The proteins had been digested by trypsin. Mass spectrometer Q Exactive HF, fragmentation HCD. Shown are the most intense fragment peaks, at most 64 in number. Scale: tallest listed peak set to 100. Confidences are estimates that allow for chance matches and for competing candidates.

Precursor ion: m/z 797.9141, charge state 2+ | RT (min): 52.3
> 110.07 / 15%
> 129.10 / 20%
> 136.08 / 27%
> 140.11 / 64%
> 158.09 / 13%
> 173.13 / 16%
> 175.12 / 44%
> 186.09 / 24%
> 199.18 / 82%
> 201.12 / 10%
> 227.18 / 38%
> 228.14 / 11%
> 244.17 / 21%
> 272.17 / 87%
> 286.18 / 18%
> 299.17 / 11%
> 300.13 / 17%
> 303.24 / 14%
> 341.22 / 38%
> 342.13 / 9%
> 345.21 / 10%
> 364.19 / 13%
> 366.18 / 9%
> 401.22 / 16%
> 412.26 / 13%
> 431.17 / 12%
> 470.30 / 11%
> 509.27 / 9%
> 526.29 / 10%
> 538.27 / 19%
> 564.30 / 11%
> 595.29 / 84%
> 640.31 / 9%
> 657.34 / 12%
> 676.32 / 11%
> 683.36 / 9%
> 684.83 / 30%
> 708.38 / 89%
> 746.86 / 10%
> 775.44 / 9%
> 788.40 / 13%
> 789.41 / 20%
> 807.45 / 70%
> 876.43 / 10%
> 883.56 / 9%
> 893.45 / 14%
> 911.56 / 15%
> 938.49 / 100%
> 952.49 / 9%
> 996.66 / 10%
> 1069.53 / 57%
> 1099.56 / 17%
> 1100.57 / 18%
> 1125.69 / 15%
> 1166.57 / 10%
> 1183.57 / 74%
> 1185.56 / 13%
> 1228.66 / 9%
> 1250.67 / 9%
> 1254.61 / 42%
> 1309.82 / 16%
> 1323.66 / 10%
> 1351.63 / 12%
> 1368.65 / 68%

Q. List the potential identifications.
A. LINANMMVLGHEPR (0.99)

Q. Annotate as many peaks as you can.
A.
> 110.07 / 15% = immonium H
> 129.10 / 20% = unknown
> 136.08 / 27% = unknown
> 140.11 / 64% = unknown
> 158.09 / 13% = y1-NH3
> 173.13 / 16% = unknown
> 175.12 / 44% = y1
> 186.09 / 24% = internal NA
> 199.18 / 82% = a2
> 201.12 / 10% = unknown
> 227.18 / 38% = b2
> 228.14 / 11% = internal IN
> 244.17 / 21% = unknown
> 272.17 / 87% = y2
> 286.18 / 18% = unknown
> 299.17 / 11% = internal INA
> 300.13 / 17% = unknown
> 303.24 / 14% = unknown
> 341.22 / 38% = b3
> 342.13 / 9% = unknown
> 345.21 / 10% = unknown
> 364.19 / 13% = unknown
> 366.18 / 9% = unknown
> 401.22 / 16% = y3
> 412.26 / 13% = b4
> 431.17 / 12% = unknown
> 470.30 / 11% = unknown
> 509.27 / 9% = b5-NH3
> 526.29 / 10% = b5
> 538.27 / 19% = y4
> 564.30 / 11% = unknown
> 595.29 / 84% = y5
> 640.31 / 9% = b6-NH3
> 657.34 / 12% = b6
> 676.32 / 11% = y12-NH3^2
> 683.36 / 9% = unknown
> 684.83 / 30% = y12^2
> 708.38 / 89% = y6
> 746.86 / 10% = unknown
> 775.44 / 9% = unknown
> 788.40 / 13% = unknown
> 789.41 / 20% = precursor-NH3^2
> 807.45 / 70% = y7
> 876.43 / 10% = unknown
> 883.56 / 9% = unknown
> 893.45 / 14% = unknown
> 911.56 / 15% = unknown
> 938.49 / 100% = y8
> 952.49 / 9% = unknown
> 996.66 / 10% = unknown
> 1069.53 / 57% = y9
> 1099.56 / 17% = unknown
> 1100.57 / 18% = unknown
> 1125.69 / 15% = unknown
> 1166.57 / 10% = unknown
> 1183.57 / 74% = y10
> 1185.56 / 13% = unknown
> 1228.66 / 9% = unknown
> 1250.67 / 9% = unknown
> 1254.61 / 42% = y11
> 1309.82 / 16% = unknown
> 1323.66 / 10% = b12
> 1351.63 / 12% = y12-NH3
> 1368.65 / 68% = y12

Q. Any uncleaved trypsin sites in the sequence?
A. No, none.

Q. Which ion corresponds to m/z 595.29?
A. The annotation at m/z 595.29 is y5, which stands for the last 5 residues (GHEPR), charge 1+.